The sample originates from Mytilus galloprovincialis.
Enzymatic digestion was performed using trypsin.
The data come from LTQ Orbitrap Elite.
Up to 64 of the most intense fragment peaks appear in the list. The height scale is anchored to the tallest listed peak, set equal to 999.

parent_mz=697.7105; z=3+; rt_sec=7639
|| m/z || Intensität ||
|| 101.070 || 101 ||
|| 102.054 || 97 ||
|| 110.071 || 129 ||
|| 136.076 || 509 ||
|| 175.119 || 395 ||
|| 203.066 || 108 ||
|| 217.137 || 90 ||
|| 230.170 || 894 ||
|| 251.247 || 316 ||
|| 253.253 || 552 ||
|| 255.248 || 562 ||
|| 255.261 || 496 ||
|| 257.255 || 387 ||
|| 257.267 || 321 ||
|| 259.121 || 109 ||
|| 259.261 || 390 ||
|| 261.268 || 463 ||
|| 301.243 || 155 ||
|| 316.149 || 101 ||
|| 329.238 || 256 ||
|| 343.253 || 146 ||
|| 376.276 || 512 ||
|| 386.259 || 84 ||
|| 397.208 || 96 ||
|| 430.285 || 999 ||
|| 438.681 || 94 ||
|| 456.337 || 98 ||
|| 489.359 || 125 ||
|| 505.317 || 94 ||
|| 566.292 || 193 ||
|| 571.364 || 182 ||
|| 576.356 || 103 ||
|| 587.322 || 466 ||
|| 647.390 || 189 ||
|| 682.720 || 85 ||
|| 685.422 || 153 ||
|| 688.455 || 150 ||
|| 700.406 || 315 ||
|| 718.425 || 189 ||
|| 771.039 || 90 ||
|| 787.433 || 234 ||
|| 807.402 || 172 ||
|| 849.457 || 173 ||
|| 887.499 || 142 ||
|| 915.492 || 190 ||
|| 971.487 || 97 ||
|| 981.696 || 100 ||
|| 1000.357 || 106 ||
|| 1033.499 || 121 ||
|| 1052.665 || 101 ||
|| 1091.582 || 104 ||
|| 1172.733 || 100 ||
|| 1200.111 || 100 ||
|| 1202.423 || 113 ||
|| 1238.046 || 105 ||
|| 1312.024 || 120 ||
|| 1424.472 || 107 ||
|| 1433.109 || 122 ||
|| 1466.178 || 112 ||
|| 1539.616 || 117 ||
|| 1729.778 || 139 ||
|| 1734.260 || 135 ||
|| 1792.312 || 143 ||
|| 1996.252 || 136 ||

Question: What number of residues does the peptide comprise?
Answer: Residues: 15.

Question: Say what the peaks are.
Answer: tag ion = 230.170; y_1 = 376.276; b_3 = 587.322; b_4 = 700.406; b_5 = 787.433; b_6 = 915.492; y_5 = 718.425; y_4 = 647.390; y_6 = 849.457; b_1 = 343.253; a_6 = 887.499; y_3 = 576.356; imm(Q) = 101.070; imm(E) = 102.054; y_2 = 505.317

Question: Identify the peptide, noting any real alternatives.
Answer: (+229.16)-IEDLSQQAQMAAAEK(+229.16)
Assignment confidence: 0.99
Other possibilities: n/a